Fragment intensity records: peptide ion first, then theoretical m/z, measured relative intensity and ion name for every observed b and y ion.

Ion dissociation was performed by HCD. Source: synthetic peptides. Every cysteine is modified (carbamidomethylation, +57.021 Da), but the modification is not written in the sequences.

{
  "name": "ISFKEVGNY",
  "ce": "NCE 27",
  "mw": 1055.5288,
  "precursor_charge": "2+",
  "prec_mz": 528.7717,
  "x": [943.452,856.420,182.081,201.123,875.462,704.398,761.419,709.352,296.124,605.329,353.146,476.287,452.214,438.235,581.257,428.714],
  "RelativeIntensity": [100.0,81.6,50.6,39.4,38.4,22.6,20.3,19.2,9.2,6.6,6.5,3.9,3.8,3.8,3.7,2.9],
  "annotation": ["y_8","y_7","y_1","b_2","b_8","b_6","b_7","y_6","y_2","b_5","y_3","b_4","y_4","b_8 2+","y_5","y_7 2+"]
}

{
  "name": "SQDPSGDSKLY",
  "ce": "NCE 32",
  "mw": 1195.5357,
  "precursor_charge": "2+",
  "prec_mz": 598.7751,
  "x": [216.098,866.425,331.125,433.716,981.452,769.373,182.081,510.292,682.341,423.260,295.165,625.319,491.230,1015.469,902.385,774.290,428.178,555.259,515.210],
  "RelativeIntensity": [100.0,94.9,64.6,31.1,25.5,22.6,22.3,20.3,15.4,14.5,12.1,5.0,4.7,3.1,2.8,2.3,1.8,1.3,1.3],
  "annotation": ["b_2","y_8","b_3","y_8 2+","y_9","y_7","y_1","y_4","y_6","y_3","y_2","y_5","y_9 2+","b_10","b_9","b_8","b_4","y_10 2+","b_5"]
}

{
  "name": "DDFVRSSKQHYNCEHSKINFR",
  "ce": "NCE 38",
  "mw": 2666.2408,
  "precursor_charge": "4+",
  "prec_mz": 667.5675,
  "x": [175.119,764.441,549.314,677.409,436.230,734.344,901.500,652.812,935.458,231.061,802.873,378.130,595.790,322.187,532.262,600.791,883.881,535.584,451.254,682.323,1030.543,1063.517,739.345,382.724],
  "RelativeIntensity": [100.0,81.6,65.2,44.6,42.3,31.9,27.0,26.4,26.0,20.1,19.8,16.2,14.9,14.7,14.6,12.5,10.0,8.9,8.9,8.8,8.7,7.8,6.9,4.8],
  "annotation": ["y_1","y_6","y_4","y_5","y_3","y_11 2+","y_7","y_10 2+","b_8","b_2","y_12 2+","b_3","y_9 2+","y_2","b_9 2+","b_10 2+","b_14 2+","y_12 3+","y_7 2+","b_11 2+","y_8","b_9","b_12 2+","y_6 2+"]
}

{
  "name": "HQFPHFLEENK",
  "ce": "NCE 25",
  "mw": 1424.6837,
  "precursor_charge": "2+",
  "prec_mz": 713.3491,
  "x": [266.125,1160.573,1013.505,413.193,644.820,261.156,640.296,1165.542,916.452,779.393,632.325,1288.632,519.241,583.275,1036.500,794.373,907.457,390.198,390.200,647.305,518.754,147.113,507.256,1279.585,454.232,397.690,458.730,580.790,510.246,324.156],
  "RelativeIntensity": [100.0,84.3,79.2,49.7,34.5,27.1,19.9,19.4,14.6,14.4,13.9,13.8,13.6,12.4,12.0,11.9,11.5,11.4,11.4,11.3,6.5,6.3,5.1,4.4,2.7,2.6,2.1,1.7,1.3,1.2],
  "annotation": ["b_2","y_9","y_8","b_3","y_10 2+","y_2","b_10 2+","b_9","y_7","y_6","y_5","y_10","y_4","b_9 2+","b_8","b_6","b_7","y_3","y_6 2+","b_5","b_8 2+","y_1","y_8 2+","b_10","b_7 2+","b_6 2+","y_7 2+","y_9 2+","b_4","b_5 2+"]
}

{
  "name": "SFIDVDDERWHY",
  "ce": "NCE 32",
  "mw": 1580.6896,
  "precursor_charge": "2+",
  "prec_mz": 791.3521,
  "x": [1234.512,235.108,1020.417,1119.485,790.363,674.302,1347.596,905.390,463.219,319.140,182.081,560.246,1077.485,617.760,1263.564,661.320,348.192,453.199],
  "RelativeIntensity": [100.0,91.1,61.7,58.0,51.2,41.0,34.4,33.9,26.4,25.3,23.4,15.5,15.5,12.8,12.7,12.5,8.8,7.4],
  "annotation": ["y_9","b_2","y_7","y_8","y_5","y_10 2+","y_10","y_6","b_4","y_2","y_1","y_8 2+","b_9","y_9 2+","b_10","y_4","b_3","y_6 2+"]
}

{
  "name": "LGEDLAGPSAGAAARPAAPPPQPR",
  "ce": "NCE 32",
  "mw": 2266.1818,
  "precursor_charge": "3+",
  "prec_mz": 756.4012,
  "x": [834.950,870.469,806.439,415.182,927.011,300.155,678.878,171.113,984.524,175.119,930.516,714.397,691.389,757.913,1077.556,599.304,528.266,656.325,272.172,614.849,543.812,594.336],
  "RelativeIntensity": [100.0,62.9,41.4,20.8,10.6,9.9,8.4,7.6,6.8,5.7,5.6,5.0,3.9,3.9,3.8,3.8,3.7,3.2,2.8,2.4,2.1,1.5],
  "annotation": ["y_18 2+","y_19 2+","y_17 2+","b_4","y_20 2+","b_3","y_14 2+","b_2","y_21 2+","y_1","y_9","y_15 2+","y_6","y_16 2+","y_23 2+","b_6","b_5","b_7","y_2","y_12 2+","y_10 2+","y_5"]
}

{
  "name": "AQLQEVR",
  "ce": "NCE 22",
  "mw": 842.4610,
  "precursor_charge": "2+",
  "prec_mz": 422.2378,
  "x": [644.373,200.103,531.289,403.230,313.187,386.719,322.690,274.187,175.119,441.246,772.431,570.288,266.148,669.357],
  "RelativeIntensity": [100.0,51.2,30.7,10.4,7.3,6.0,5.1,4.3,4.0,0.5,0.5,0.4,0.4,0.4],
  "annotation": ["y_5","b_2","y_4","y_3","b_3","y_6 2+","y_5 2+","y_2","y_1","b_4","y_6","b_5","y_4 2+","b_6"]
}

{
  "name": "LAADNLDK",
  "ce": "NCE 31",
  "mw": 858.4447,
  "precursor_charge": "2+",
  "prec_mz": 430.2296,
  "x": [675.331,746.368,185.128,489.267,604.294,262.140,147.113,375.224,485.235],
  "RelativeIntensity": [100.0,86.5,40.0,18.2,15.2,14.3,13.3,6.3,5.7],
  "annotation": ["y_6","y_7","b_2","y_4","y_5","y_2","y_1","y_3","b_5"]
}

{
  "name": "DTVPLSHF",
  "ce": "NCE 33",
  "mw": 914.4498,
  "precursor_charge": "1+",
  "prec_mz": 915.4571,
  "x": [600.314,303.145,390.177,413.203,217.082,503.261,316.150,750.378,613.319,699.382,166.086,800.430,526.287],
  "RelativeIntensity": [100.0,77.1,58.7,8.1,6.6,6.1,5.7,4.2,3.3,3.3,2.6,1.8,1.6],
  "annotation": ["y_5","y_2","y_3","b_4","b_2","y_4","b_3","b_7","b_6","y_6","y_1","y_7","b_5"]
}